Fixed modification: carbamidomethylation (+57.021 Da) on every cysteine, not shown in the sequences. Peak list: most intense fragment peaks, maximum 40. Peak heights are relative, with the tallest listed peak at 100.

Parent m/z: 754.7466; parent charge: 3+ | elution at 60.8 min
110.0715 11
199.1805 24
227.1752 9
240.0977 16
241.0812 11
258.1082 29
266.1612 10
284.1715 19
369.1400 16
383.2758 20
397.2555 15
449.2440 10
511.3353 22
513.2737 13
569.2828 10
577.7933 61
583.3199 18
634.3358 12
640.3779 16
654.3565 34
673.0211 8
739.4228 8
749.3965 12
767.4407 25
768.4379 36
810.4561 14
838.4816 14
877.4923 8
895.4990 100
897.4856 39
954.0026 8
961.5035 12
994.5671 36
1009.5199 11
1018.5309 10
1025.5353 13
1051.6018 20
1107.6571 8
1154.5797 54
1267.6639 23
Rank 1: RLIQEQEQELVGALAADLHK at M+1
Confidence in the match: strong
Chemical formula: C98H165N29O32
Bonds covered: 15 of 19
Protein match: Aldehyde dehydrogenase, dimeric NADP-preferring (ALDH3A1, P30838)
Organism: Homo sapiens
Residues the ladder does not order: R1-I3, A16-D17, H19-K20
Identified fragments: 110.0715 is imm H; 199.1805 is int LI-CO; 227.1752 is int LI; 240.0977 is int QE-H2O; 258.1082 is int QE; 266.1612 is y2-H2O; 284.1715 is y2; 383.2758 is b3; 397.2555 is y3; 449.2440 is b7²⁺; 511.3353 is b4; 513.2737 is b8²⁺; 569.2828 is b9-NH3²⁺; 577.7933 is b9²⁺; 583.3199 is y5; 634.3358 is b10²⁺; 640.3779 is b5; 654.3565 is y6; 767.4407 is y7; 768.4379 is b6; 838.4816 is y8; 877.4923 is y9-H2O; 895.4990 is y9; 897.4856 is b7; 994.5671 is y10; 1025.5353 is b8; 1107.6571 is y11; 1154.5797 is b9; 1267.6639 is b10

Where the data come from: The material is from Homo sapiens. The experiment used HCD for fragmentation.